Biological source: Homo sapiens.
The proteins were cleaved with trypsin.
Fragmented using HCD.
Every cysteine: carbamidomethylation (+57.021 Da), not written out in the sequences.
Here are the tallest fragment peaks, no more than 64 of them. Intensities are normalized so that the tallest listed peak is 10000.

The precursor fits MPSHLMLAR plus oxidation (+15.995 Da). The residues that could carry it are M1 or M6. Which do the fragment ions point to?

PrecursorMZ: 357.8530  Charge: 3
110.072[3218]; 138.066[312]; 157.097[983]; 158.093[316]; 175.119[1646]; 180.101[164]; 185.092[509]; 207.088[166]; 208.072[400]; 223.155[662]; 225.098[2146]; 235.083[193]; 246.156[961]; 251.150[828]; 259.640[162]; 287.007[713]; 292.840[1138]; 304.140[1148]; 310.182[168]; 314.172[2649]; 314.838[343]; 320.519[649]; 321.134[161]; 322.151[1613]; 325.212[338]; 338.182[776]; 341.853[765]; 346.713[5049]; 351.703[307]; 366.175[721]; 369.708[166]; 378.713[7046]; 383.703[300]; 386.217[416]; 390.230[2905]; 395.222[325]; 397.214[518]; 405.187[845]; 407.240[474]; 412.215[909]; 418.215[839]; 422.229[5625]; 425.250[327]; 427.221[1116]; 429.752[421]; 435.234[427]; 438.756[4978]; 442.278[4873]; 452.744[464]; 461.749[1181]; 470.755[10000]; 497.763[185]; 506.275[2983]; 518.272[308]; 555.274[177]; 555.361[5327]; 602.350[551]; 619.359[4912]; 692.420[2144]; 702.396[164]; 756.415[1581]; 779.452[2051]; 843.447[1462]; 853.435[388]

The modification sits at M6, so the peptide is MPSHLM[+15.9949]LAR. A fit to y6++ at 378.713, y7++ at 422.229 and y8++ at 470.755 is obtained with M6 and not with M1.

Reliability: 99%
Assigned peaks:
- imm H, 110.072
- internal PS-CO, 157.097
- y1-NH3+, 158.093
- y1+, 175.119
- internal PS, 185.092
- internal SH-H2O, 207.088
- internal HL-CO, 223.155
- internal SH, 225.098
- y2+, 246.156
- internal HL, 251.150
- internal PSH-H2O, 304.140
- y5++, 310.182
- y8+++, 314.172
- internal PSH, 322.151
- internal SHL, 338.182
- y6-CH4SO++, 346.713
- y6++, 378.713
- y7-CH4SO++, 390.230
- y7++, 422.229
- internal PSHL, 435.234
- y8-CH4SO++, 438.756
- y4-CH4SO+, 442.278
- y8-H2O++, 461.749
- y8++, 470.755
- y4+, 506.275
- y5-CH4SO+, 555.361
- y5+, 619.359
- y6-CH4SO+, 692.420
- y6+, 756.415
- y7-CH4SO+, 779.452
- y7+, 843.447